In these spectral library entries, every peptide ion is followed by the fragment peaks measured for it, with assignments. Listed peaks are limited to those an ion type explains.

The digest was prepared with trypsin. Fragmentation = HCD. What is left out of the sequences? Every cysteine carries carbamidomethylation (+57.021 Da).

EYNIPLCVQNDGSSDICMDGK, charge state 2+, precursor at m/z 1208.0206
183.149	1307 int IP-CO
200.139	1748 int NI-CO
204.135	2095 y2
211.145	825 int IP
228.135	461 int NI
265.119	1195 a2
275.102	2693 b2-H2O
278.114	956 int YN
293.113	3887 b2
319.161	1761 y3
371.176	3042 int PLC
389.146	8193 b3-H2O
407.157	10000 b3
450.202	1497 y4
470.243	1475 int PLCV
492.243	1246 a4
502.224	652 b4-H2O
520.242	1242 b4
598.303	1311 int PLCVQ
599.294	441 b5-H2O
610.234	4126 y5
712.350	588 int PLCVQN
723.318	1915 y6
838.339	659 y7
925.373	1219 y8
939.895	609 y17-NH3 2+
948.405	3013 y17 2+
1012.414	784 y9
1069.427	3806 y10
1184.463	1664 y11
1298.502	2795 y12
1408.558	479 y13-H2O
1409.535	2407 y13-NH3
1426.545	1724 y13
1525.621	1713 y14
1668.652	516 y15-NH3
1685.667	1875 y15
1798.728	701 y16
1805.806	420 b16
1895.791	8970 y17
Assignment confidence: 99%

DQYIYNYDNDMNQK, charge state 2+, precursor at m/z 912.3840
216.098	505 a2
226.082	821 b2-H2O
227.066	946 b2-NH3
244.093	10000 b2
249.160	1071 int YI-CO
258.144	208 y2-NH3
275.171	287 y2
277.157	600 int YI
278.114	304 int YN
279.100	226 int YD
372.187	338 y3-NH3
379.162	278 a3
389.152	491 b3-H2O
389.216	997 y3
390.130	266 b3-NH3
407.157	4751 b3
503.216	275 b4-NH3
508.168	319 int YDND
520.250	1187 b4
635.287	456 y5
732.309	274 y6-NH3
749.326	734 y6
864.358	1355 y7
1027.413	1385 y8
1124.433	322 y9-NH3
1141.449	1710 y9
1287.503	573 b10-NH3
1304.527	3171 b10
1400.569	311 y11-NH3
1417.607	800 y11
1418.607	853 y11 iso1
Assignment confidence: 99%

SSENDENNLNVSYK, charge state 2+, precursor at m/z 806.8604
157.062	2341 b2-H2O
175.072	2232 b2
199.071	996 int SE-H2O
217.082	875 int SE
230.076	842 int ND
244.093	1290 int EN
245.076	869 int DE
286.104	2638 b3-H2O
304.114	1031 b3
310.176	2699 y2
397.210	10000 y3
418.165	713 b4
496.278	2281 y4
533.186	1063 b5
593.290	745 y5-NH3
610.322	5754 y5
723.405	2421 y6
837.447	2467 y7
934.454	775 y8-NH3
951.496	3865 y8
1080.535	3000 y9
1195.559	2271 y10
1292.592	943 y11-NH3
1309.599	1639 y11
1421.640	939 y12-NH3
Assignment confidence: 99%

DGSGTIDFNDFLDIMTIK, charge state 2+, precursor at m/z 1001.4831
260.197	1976 y2
299.094	2223 b4-H2O
361.246	4473 y3
400.150	9414 b5-H2O
418.159	3213 b5
492.287	6089 y4
513.231	3679 b6-H2O
605.376	2549 y5
1095.572	3479 y9
1209.639	5688 y10
1356.695	5669 y11
1471.720	10000 y12
Assignment confidence: 99%

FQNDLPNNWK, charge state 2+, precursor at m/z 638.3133
147.113	5972 y1
159.092	1089 immonium W
259.108	2203 b2-NH3
276.133	3926 b2
326.144	2532 int PNN
333.188	1107 y2
447.234	1136 y3
505.205	824 b4
512.225	963 int PNNW
555.769	995 y9-H2O 2+
641.310	2352 y5-NH3
658.332	10000 y5
771.413	2357 y6
886.442	1793 y7
1000.484	5850 y8
1111.520	1368 y9-NH3
Assignment confidence: 99%